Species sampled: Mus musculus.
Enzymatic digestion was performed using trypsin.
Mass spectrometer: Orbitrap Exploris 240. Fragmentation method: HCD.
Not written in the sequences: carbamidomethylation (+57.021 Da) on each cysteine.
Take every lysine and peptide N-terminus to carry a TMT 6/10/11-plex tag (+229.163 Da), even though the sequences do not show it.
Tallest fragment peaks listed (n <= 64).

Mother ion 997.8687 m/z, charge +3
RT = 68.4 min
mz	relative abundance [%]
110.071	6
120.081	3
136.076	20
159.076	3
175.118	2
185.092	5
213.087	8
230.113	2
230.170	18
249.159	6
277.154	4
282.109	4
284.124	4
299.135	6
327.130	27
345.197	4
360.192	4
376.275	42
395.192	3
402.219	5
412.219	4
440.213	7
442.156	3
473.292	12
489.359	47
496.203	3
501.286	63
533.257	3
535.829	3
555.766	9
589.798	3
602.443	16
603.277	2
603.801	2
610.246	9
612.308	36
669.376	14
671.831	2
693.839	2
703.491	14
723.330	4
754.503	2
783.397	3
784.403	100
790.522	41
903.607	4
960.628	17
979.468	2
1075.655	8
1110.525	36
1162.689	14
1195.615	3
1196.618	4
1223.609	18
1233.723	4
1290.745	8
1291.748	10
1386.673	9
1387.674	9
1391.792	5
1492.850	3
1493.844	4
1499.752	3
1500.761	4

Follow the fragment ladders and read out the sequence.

From precursor m/z 997.8687 and charge 3+, the neutral mass comes to 2990.584 Da.

y series, read from the C-terminus, beginning at water plus a proton (19.018):
y1 376.275: +357.257 = K(+229.16)
y2 489.359: +113.084 = L/I
y3 602.443: +113.084 = L/I
y4 703.491: +101.048 = T
y5 790.522: +87.031 = S
y6 903.607: +113.085 = L/I
y7 960.628: +57.021 = G
y8 1075.655: +115.027 = D
y9 1162.689: +87.034 = S
y10 1233.723: +71.034 = A
y11 1290.745: +57.022 = G
y12 1391.792: +101.047 = T
y13 1492.850: +101.058 = T
Final y -> MH+: 1498.74 = a gap of unknown composition

b series, N-terminal end first, starting from the mass of a proton (1.007):
b1 345.197: +344.190 = D with the terminal +229.16
b2 402.219: +57.022 = G
b3 501.286: +99.067 = V
b5 669.376: +168.090 = a gap that may be A + P (this step gives no order)
b6 784.403: +115.027 = D
b? 1110.525: +326.122 = tentatively Y + Y
b? 1223.609: +113.084 = L/I
b? 1386.673: +163.064 = Y
b? 1499.752: +113.079 = L/I

Reading, N- to C-terminus: DGV[gap 168.090]D[gap 326.122]LYLTTGASDGLSTLLK (unresolved stretches are given as masses). Read L as L or I.

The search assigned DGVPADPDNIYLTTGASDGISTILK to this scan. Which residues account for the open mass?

PA weighs 168.090, for the gap of 168.090.
PDN weighs 326.123, for the gap of 326.122.
Total: 2990.585 Da calculated, 2990.584 Da from the precursor.

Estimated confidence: high
Peak labels:
  376.275 y1
  489.359 y2
  602.443 y3
  703.491 y4
  790.522 y5
  903.607 y6
  960.628 y7
  1075.655 y8
  1162.689 y9
  1233.723 y10
  1290.745 y11
  1391.792 y12
  1492.850 y13
  345.197 b1
  402.219 b2
  501.286 b3
  669.376 b5
  784.403 b6
  1110.525 b9
  1223.609 b10
  1386.673 b11
  1499.752 b12
  473.292 a3
  1195.615 a10
  159.076 internal-TG
  185.092 internal-DP-CO
  213.087 internal-DP
  230.113 internal-TGA
  249.159 internal-IY-CO
  277.154 internal-IY
  284.124 internal-PAD
  327.130 internal-PDN
  440.213 internal-PDNI
  442.156 internal-DPDN
  496.203 internal-PADPD
  603.277 internal-PDNIY
  610.246 internal-PADPDN
  136.076 imm(Y)
  230.170 tag ion
  1196.618 a10 isotope
  1291.748 y11 isotope
  1387.674 b11 isotope
  1493.844 y13 isotope
  1500.761 b12 isotope